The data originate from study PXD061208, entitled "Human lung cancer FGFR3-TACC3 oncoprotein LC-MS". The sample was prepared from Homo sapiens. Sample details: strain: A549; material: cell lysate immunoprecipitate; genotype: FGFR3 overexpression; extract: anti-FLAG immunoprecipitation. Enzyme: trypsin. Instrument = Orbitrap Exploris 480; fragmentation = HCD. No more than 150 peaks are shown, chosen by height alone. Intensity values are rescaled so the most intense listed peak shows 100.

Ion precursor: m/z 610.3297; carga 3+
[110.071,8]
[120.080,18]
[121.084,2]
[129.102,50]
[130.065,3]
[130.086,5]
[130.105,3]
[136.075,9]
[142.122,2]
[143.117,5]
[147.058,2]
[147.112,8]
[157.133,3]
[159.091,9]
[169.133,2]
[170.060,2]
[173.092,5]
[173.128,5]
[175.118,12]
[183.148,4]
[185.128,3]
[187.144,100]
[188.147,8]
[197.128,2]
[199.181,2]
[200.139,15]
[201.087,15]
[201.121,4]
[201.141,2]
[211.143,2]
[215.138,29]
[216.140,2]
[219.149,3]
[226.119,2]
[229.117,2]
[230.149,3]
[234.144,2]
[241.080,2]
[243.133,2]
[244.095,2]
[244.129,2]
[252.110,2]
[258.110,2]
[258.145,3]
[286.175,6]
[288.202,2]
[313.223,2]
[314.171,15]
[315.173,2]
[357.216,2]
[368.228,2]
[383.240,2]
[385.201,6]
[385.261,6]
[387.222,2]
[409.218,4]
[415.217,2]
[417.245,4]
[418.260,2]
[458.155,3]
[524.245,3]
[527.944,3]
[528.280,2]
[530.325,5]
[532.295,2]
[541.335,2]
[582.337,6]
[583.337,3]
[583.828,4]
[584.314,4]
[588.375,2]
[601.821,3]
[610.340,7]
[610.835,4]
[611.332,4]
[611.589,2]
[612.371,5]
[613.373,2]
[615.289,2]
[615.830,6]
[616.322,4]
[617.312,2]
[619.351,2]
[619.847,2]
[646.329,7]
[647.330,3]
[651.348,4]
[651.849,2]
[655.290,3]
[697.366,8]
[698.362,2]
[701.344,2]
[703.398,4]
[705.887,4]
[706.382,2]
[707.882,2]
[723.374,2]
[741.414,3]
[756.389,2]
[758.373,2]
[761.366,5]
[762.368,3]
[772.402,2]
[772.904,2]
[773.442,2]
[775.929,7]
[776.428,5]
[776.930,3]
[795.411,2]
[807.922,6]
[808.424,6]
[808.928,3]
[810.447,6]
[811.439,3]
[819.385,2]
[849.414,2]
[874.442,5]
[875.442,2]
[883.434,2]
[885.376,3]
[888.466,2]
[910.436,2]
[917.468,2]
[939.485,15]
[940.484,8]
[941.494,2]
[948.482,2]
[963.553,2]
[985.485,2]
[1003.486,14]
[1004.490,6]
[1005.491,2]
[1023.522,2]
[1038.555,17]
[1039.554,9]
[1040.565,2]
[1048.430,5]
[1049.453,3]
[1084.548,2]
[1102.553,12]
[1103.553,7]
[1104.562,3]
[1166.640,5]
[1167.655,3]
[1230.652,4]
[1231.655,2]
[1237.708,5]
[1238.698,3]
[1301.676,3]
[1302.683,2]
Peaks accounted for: 175.118: y1, 187.144: a2, 188.147: a2 M+1, 197.128: b2-H2O, 215.138: b2, 216.140: b2 M+1, 286.175: b3, 288.202: y2, 313.223: internal IAK, 314.171: internal LAE, 315.173: internal LAE M+1, 368.228: y3-NH3, 385.261: y3, 387.222: a4, 415.217: b4, 532.295: y4, 582.337: y5-CH4SO, 583.337: y5-CH4SO M+1, 583.828: y10-CH4SO++, 615.830: y10++, 619.351: y11-CH4SO++, 646.329: y5, 647.330: y5 M+1, 651.348: y11++, 651.849: y11++ M+1, 707.882: y12++, 761.366: y6, 762.368: y6 M+1, 772.402: y13++, 772.904: y13++ M+1, 775.929: y14-CH4SO++, 776.428: y14-CH4SO++ M+1, 776.930: y14-CH4SO++ M+2, 807.922: y14++, 808.424: y14++ M+1, 808.928: y14++ M+2, 810.447: y7-CH4SO, 874.442: y7, 875.442: y7 M+1, 939.485: y8-CH4SO, 940.484: y8-CH4SO M+1, 941.494: y8-CH4SO M+2, 985.485: y8-H2O, 1003.486: y8, 1004.490: y8 M+1, 1005.491: y8 M+2, 1038.555: y9-CH4SO, 1039.554: y9-CH4SO M+1, 1040.565: y9-CH4SO M+2, 1084.548: y9-H2O, 1102.553: y9, 1103.553: y9 M+1, 1104.562: y9 M+2, 1166.640: b11-NH3, 1230.652: y10, 1231.655: y10 M+1, 1301.676: y11, 1302.683: y11 M+1
Possible peptides:
  TLAEIAKVELDNM[+15.9949]PLR	99%
Calculated mass: 1827.9764 Da | Mass error: -5.0 ppm | Bond coverage: 14 of 15 | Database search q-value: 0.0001 | Taxon: Homo sapiens | Precursor neutral mass: 1827.967 Da | Order not fixed by the main ion series: T1-L2